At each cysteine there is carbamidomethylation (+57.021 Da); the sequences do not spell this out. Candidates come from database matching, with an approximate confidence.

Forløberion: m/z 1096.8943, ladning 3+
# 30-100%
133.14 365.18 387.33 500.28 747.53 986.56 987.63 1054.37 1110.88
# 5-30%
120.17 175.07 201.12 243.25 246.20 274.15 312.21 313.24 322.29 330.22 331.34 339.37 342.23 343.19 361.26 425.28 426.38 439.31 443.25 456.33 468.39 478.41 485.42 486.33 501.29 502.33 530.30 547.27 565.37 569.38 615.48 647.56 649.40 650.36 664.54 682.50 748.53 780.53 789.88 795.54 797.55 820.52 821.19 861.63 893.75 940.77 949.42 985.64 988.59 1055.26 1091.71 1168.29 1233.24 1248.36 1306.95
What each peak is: y2 = 312.21; y3 = 425.28; y1 = 175.07
Call: DAGVVCSGEVGTASPM[+15.9949]ARRHGIPGALTLSLHR (0.35)

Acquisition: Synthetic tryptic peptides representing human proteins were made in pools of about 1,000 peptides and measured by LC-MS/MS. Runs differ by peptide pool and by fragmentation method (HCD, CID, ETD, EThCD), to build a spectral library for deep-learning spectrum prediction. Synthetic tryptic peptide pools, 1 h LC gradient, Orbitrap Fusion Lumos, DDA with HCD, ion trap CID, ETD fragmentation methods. Ions fragmented via HCD. Expect fragment mass errors of up to 0.5 m/z. Origin: chemical peptide synthesis.